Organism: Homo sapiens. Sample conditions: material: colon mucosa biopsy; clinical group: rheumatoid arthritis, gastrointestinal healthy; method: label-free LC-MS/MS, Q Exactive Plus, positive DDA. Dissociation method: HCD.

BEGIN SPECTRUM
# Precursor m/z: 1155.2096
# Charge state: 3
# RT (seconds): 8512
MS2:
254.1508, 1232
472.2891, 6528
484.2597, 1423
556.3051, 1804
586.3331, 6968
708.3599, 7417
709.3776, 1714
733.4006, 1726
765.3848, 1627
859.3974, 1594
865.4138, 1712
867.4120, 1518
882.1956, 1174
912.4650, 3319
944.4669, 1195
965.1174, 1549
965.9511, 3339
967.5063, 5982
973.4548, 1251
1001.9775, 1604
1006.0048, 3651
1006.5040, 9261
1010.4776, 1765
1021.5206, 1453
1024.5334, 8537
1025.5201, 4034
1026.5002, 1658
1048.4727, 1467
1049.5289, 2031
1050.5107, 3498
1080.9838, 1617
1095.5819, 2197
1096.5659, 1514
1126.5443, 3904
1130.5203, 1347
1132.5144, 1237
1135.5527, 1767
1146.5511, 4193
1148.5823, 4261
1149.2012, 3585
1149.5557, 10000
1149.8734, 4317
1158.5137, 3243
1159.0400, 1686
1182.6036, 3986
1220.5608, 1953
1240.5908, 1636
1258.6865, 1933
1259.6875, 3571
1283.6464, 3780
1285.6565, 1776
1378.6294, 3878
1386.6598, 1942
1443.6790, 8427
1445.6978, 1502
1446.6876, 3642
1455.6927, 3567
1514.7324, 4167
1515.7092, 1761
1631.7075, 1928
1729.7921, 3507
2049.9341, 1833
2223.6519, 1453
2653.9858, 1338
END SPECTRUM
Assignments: {"y(4)": 472.2891, "y(5)": 586.3331, "y(6)": 733.4006, "y(8)": 967.5063, "y(8)++": 484.2597, "y(9)": 1024.5334, "y(10)": 1095.5819, "y(11)": 1182.6036, "y(12)": 1283.6464, "y(13)": 1443.6790, "b(7)": 708.3599, "b(19)++": 1010.4776, "b(18)-NH3++": 973.4548, "p-NH3+++": 1149.2012}
Candidate: LTEGLHGFHVHEFGDNTAGC(cam)TSAGPHFNPLSR as its M+1 isotope
Confidence: high, 90%
Elemental formula: C151H220N46O47S
Calculated mass: 3461.5960 Da
Explained intensity: 33%
Backbone bonds with an ion: 10 of 31
Organism: Homo sapiens